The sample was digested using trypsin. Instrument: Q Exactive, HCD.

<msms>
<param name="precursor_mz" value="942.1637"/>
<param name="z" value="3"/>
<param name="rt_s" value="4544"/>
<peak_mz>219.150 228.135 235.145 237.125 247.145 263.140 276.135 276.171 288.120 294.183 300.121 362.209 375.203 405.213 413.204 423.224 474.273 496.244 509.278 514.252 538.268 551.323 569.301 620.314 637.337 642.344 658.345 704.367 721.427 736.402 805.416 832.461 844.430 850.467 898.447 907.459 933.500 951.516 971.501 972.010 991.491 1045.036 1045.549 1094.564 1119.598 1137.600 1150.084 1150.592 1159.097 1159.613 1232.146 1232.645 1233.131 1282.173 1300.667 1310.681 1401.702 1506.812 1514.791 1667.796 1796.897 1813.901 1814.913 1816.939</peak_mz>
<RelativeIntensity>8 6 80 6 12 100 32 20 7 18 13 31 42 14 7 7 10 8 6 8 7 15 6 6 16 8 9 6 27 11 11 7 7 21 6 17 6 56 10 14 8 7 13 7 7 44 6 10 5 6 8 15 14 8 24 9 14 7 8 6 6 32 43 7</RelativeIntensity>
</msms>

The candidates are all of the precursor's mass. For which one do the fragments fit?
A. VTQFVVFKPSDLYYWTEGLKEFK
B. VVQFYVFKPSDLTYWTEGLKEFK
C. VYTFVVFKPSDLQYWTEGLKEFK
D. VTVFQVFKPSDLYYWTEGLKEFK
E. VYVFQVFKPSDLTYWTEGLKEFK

E, which is VYVFQVFKPSDLTYWTEGLKEFK.

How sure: 99%
Ions assigned:
294.183 y2 +FK
423.224 y3 +E
551.323 y4 +K
721.427 y6 +GL
850.467 y7 +E
951.516 y8 +T
1137.600 y9 +W
569.301 y9^2+
1300.667 y10 +Y
1401.702 y11 +T
1514.791 y12 +L
1813.901 y15 +PSD
907.459 y15^2+
971.501 y16^2+ +K
1045.036 y17^2+ +F
1094.564 y18^2+ +V
1232.146 y20^2+ +FQ
263.140 b2 +VY
362.209 b3 +V
509.278 b4 +F
637.337 b5 +Q
736.402 b6 +V
1310.681 b11
844.430 b14^2+ +LTY
276.171 y2-H2O
405.213 y3-H2O
832.461 y7-H2O
933.500 y8-H2O
1119.598 y9-H2O
1796.897 y15-NH3
898.447 y15-H2O^2+
1150.084 y19-NH3^2+
620.314 b5-NH3
1506.812 b13-H2O
235.145 a2
219.150 int. VF-CO
228.135 int. QV
247.145 int. VF
276.135 int. FQ
288.120 int. TEG
300.121 int. PSD
375.203 int. VFQ
413.204 int. PSDL
474.273 int. VFQV
514.252 int. PSDLT
538.268 int. YVFQ
972.010 y16^2+ isotope
1150.592 y19-NH3^2+ isotope
1232.645 y20^2+ isotope
1814.913 y15 isotope